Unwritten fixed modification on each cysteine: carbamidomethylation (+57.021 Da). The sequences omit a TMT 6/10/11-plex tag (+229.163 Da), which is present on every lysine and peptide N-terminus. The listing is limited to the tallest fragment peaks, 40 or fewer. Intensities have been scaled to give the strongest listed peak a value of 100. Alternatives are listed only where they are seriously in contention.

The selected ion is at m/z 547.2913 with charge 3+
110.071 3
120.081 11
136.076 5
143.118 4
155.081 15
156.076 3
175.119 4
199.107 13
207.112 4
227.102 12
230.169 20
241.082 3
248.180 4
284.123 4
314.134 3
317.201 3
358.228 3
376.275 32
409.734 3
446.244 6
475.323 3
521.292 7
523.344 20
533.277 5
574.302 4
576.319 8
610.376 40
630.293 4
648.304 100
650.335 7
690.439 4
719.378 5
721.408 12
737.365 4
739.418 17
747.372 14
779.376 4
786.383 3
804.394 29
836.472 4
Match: SESDVGPESFK, secure
Modifications: only the fixed ones
Matched intensity: 84%
Bond coverage: 10 of 10
Observed mass: 1638.852 Da
Residues whose order the peaks leave open: none
What each peak is: 648.304: b4, 610.376: y3, 376.275: y1, 804.394: b6, 230.169: whole tag, 523.344: y2, 739.418: y4, 155.081: internal-GP, 747.372: b5, 199.107: internal-PE-CO, 227.102: internal-PE, 721.408: y4-H2O, 120.081: immonium F, 446.244: b2, 533.277: b3, 719.378: a5, 630.293: b4-H2O, 284.123: internal-GPE, 836.472: y5, 317.201: b1, 409.734: y5-H2O++, 786.383: b6-H2O, 314.134: internal-PES

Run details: The sample was prepared from Drosophila melanogaster. Sample details: material: embryos; time: 18-24 h after egg laying; extract: anti-HA immunoprecipitation; mixed conditions: BRWD3-HA IP and Oregon-R control IP, 3 replicates each. Proteins were cut into peptides with trypsin. Spectra were recorded on Orbitrap Fusion using HCD fragmentation.